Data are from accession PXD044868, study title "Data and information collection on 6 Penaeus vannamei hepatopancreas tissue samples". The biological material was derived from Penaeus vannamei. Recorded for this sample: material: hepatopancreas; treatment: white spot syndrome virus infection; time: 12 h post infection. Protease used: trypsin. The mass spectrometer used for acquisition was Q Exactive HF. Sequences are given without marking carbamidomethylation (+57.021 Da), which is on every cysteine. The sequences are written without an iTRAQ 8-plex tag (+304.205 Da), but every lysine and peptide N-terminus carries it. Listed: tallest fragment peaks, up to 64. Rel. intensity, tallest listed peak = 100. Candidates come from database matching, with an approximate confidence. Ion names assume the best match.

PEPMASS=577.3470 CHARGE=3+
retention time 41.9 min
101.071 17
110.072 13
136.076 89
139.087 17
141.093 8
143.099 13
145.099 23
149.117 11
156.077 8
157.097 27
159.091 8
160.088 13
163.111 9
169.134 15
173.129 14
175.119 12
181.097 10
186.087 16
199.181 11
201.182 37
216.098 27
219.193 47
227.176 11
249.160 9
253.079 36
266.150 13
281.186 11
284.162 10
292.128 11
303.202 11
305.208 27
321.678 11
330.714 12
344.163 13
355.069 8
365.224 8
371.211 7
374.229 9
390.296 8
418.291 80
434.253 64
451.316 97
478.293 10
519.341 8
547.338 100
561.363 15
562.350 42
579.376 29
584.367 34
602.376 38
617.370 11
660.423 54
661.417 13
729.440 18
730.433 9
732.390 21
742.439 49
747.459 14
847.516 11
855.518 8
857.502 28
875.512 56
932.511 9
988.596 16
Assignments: y1 +K at 451.32; y2 +Q at 579.38; y3 +Y at 742.44; y4 +I at 855.52; b1 +E at 434.25; b2 +I at 547.34; b3 +I at 660.42; b4 +S at 747.46; b5 +Q at 875.51; b6 +I at 988.60; y2-H2O at 561.36; y2-NH3 at 562.35; b4-H2O at 729.44; b5-H2O at 857.50; a2 at 519.34; a5 at 847.52; internal II-CO at 199.18; internal SQ at 216.10; internal II at 227.18; internal YQ at 292.13; Q immonium at 101.07; Y immonium at 136.08
Best candidate: EIISQIYQK
Confidence: 99%
Precursor mass error: -2.5 ppm; Cleavages seen: 8 of 8; Protein: Putative brefeldin A-inhibited guanine nucleotide-exchange protein 1 isoform X2 (C7M84_008991, A0A3R7PI33); Species: Penaeus vannamei; Residues the ladder does not order: none